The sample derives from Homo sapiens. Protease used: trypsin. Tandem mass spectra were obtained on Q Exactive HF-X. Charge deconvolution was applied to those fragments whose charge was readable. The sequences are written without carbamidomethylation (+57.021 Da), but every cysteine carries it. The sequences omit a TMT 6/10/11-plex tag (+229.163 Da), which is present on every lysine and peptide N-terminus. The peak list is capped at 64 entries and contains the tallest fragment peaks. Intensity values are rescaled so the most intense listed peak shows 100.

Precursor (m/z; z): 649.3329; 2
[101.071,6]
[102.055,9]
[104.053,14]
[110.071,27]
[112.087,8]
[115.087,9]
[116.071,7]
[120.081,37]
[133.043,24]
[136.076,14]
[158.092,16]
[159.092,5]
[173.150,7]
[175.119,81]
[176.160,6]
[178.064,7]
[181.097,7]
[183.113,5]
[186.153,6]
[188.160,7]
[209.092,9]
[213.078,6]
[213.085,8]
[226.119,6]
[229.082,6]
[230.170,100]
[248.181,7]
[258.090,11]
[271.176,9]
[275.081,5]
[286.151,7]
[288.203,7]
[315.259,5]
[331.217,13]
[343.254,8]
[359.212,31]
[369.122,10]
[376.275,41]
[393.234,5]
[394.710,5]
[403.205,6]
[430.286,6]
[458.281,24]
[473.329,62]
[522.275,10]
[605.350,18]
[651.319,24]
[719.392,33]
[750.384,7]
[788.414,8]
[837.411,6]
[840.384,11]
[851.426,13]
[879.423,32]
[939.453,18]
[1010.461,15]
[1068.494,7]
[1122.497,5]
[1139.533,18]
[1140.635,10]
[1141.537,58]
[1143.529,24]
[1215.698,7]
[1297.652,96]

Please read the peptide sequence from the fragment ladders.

The uncharged mass of the precursor at m/z 649.3329 (2+) is 1296.651 Da.

For the y series, read from the C-terminus and start from water plus a proton (19.018):
y1 175.119: +156.101 = R
y2 288.203: +113.084 = L/I
y(n) 840.384: +552.181 = residues left unassigned
y(n) 939.453: +99.069 = V
From the end of the y ladder to the whole peptide (MH+): 358.21 = E with the terminal +229.16

b ladder, starting at 1.007 for a proton, read from the N-terminus:
b1 359.212: +358.205 = E with the terminal +229.16
b2 458.281: +99.069 = V
b3 605.350: +147.069 = F
b4 719.392: +114.042 = N
b5 879.423: +160.031 = C(+57.02)
b6 1010.461: +131.038 = M
Gap from the last b ion to MH+ - H2O: 269.19 = a gap that may be L/I + R (this step gives no order)

The peptide that matches is EVFNCMLR, with a calculated mass of 1296.652 Da. The masses do not tell L from I, so that choice is not read from the ladders.

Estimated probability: 99%
Explained peaks: 175.119 (y1), 288.203 (y2), 840.384 (y6), 939.453 (y7), 359.212 (b1), 458.281 (b2), 605.350 (b3), 719.392 (b4), 879.423 (b5), 1010.461 (b6), 158.092 (y1-NH3), 271.176 (y2-NH3), 331.217 (a1), 430.286 (a2), 851.426 (a5), 1297.652 (parent), 102.055 (Imm-E), 104.053 (Imm-M), 112.087 (Imm-R-NH3), 120.081 (Imm-F), 133.043 (Imm-C(cam)), 230.170 (cleaved tag)